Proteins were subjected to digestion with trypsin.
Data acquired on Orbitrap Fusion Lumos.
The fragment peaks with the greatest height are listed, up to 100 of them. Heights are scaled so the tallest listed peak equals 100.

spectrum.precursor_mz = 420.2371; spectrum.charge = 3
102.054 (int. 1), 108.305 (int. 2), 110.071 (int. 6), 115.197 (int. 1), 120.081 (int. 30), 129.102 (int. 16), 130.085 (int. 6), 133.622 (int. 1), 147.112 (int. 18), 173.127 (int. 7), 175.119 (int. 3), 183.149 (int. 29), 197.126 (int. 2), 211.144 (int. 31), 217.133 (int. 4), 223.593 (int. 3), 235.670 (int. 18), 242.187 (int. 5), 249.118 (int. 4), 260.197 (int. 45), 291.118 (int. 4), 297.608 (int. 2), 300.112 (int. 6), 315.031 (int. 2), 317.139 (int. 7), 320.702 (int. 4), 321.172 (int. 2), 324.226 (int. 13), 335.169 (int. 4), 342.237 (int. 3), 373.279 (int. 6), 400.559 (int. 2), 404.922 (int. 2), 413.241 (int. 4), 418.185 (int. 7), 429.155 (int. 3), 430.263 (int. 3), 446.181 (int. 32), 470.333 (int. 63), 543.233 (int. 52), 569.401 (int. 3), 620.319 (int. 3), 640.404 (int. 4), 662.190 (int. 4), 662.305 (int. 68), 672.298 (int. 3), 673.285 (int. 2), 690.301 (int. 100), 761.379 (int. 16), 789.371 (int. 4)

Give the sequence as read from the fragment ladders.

The precursor is at m/z 420.2371, its charge is 3+, and its neutral mass is 1257.689 Da.

y-ion series, C-terminus onward, starting at 19.018 (water plus a proton):
y1 147.112: +128.094 = K
y2 260.197: +113.085 = L/I
y3 373.279: +113.082 = L/I
y4 470.333: +97.054 = P
y5 569.401: +99.068 = V
Beyond the last y ion, up to the whole peptide (MH+): 689.30 = residues left unassigned

b series, N-terminal residue first, counted from a proton (1.007):
b2 317.139: +316.132 = a gap that could be C(+57.02) + R
b3 446.181: +129.042 = E
b4 543.233: +97.052 = P
b5 690.301: +147.068 = F
b6 789.371: +99.070 = V

Partial sequence: [316.132 Da]EPFVPLLK. Mass does not tell L from I, so L stands for either.

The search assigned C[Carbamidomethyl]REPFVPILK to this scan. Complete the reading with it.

C[Carbamidomethyl]R weighs 316.132, for the gap of 316.132.
Calculated mass 1257.690 Da; observed 1257.689 Da.

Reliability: almost certain
Annotation: {"690.301": "b5", "662.305": "a5", "470.333": "y4", "543.233": "b4", "260.197": "y2", "446.181": "b3", "211.144": "internal-PI", "120.081": "imm. F", "183.149": "internal-PI-CO", "235.670": "y4^2+", "147.112": "y1", "761.379": "a6", "129.102": "y1-H2O", "324.226": "internal-PIL", "317.139": "b2", "418.185": "a3", "373.279": "y3", "300.112": "b2-NH3", "130.085": "y1-NH3", "242.187": "y2-H2O", "789.371": "b6", "569.401": "y5", "429.155": "b3-NH3", "672.298": "b5-H2O", "223.593": "b3^2+", "197.126": "internal-VP", "102.054": "imm. E"}